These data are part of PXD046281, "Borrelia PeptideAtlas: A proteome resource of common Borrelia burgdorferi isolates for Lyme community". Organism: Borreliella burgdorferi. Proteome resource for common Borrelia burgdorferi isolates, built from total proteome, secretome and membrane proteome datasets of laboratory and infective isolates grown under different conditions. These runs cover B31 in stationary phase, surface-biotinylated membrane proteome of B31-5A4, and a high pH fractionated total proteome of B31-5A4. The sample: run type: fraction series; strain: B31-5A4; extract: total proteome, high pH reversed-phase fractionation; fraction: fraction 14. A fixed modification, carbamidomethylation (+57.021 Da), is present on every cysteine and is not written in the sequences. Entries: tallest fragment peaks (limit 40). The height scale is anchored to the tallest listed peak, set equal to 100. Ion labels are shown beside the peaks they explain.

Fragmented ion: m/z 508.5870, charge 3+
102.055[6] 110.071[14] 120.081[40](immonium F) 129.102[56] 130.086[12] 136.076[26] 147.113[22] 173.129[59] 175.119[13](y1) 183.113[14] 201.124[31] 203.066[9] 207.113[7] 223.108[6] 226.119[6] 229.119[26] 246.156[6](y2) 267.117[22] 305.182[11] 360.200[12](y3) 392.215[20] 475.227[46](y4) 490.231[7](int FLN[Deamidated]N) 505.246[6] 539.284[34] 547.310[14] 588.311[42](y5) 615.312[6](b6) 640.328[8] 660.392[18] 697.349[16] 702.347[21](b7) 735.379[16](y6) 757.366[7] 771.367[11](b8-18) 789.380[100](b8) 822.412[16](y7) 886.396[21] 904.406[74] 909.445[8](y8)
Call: SKVDNASSFLN[Deamidated]NAR 0.95
Molecular formula: C63H102N20O24
Calculated monoisotopic mass: 1522.7376 Da
Explained intensity: 39%
Neutral mass: 1522.739 Da
Stretches of unproven order: S1-A6